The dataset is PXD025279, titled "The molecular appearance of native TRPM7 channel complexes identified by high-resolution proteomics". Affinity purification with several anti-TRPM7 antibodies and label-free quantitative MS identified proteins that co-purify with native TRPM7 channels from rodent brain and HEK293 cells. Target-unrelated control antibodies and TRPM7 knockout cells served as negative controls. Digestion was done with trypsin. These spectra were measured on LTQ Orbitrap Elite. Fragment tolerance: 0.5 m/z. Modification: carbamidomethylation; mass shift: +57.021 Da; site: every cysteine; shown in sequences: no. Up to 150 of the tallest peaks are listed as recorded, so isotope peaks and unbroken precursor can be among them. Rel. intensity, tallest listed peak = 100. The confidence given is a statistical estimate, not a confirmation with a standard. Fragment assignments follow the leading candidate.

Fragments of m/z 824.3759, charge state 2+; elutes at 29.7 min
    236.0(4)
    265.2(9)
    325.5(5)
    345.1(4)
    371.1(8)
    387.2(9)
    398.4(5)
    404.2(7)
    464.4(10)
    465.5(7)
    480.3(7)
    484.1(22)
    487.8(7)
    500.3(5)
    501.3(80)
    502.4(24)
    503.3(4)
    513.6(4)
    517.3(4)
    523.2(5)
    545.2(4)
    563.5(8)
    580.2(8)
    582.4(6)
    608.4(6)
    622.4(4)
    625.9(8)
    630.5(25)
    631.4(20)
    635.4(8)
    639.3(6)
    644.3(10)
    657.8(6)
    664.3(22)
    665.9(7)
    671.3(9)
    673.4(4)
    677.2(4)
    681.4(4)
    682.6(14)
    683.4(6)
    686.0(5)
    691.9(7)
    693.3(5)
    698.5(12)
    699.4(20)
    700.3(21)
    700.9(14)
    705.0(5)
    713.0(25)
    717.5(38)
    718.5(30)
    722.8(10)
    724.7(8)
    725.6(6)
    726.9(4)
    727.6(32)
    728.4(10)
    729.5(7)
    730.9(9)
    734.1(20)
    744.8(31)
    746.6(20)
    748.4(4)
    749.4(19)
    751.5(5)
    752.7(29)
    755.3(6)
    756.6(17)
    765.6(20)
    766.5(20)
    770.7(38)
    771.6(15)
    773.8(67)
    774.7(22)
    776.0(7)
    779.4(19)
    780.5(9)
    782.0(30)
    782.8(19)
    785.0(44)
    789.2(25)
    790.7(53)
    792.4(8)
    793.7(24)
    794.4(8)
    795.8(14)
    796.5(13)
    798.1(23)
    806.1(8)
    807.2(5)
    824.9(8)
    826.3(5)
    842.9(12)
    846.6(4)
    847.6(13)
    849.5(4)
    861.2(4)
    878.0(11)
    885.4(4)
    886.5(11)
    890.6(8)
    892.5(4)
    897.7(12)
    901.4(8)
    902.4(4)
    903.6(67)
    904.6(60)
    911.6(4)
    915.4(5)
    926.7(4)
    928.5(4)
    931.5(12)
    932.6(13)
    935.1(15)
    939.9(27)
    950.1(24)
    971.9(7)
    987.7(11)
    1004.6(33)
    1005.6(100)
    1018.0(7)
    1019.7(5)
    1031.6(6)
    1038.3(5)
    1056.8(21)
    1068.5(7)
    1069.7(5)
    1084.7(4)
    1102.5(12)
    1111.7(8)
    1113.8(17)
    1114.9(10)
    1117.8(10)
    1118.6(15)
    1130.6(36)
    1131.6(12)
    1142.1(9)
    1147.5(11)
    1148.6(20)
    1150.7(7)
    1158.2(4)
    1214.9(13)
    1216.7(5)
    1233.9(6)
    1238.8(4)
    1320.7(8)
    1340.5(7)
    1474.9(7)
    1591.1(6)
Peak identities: y3 at 404.2; y4 at 501.3; y5 at 630.5; y6 at 717.5; y7 at 846.6; y8 at 903.6; y9 at 1004.6; y10 at 1117.8; b6 at 644.3; b9 at 931.5; b11 at 1147.5; y8-NH3 at 886.5; b4-H2O at 398.4; b7-H2O at 727.6; b11-NH3 at 1130.6; a12 at 1216.7; y4 M+1 at 502.4; b11-NH3 M+1 at 1131.6
Peptide matches:
* VDNSS[Formyl]LTGESEPQTR, 0.45
* VDNS[Formyl]SLTGESEPQTR, 0.35
Localization is not certain.
Neutral mass: 1646.737 Da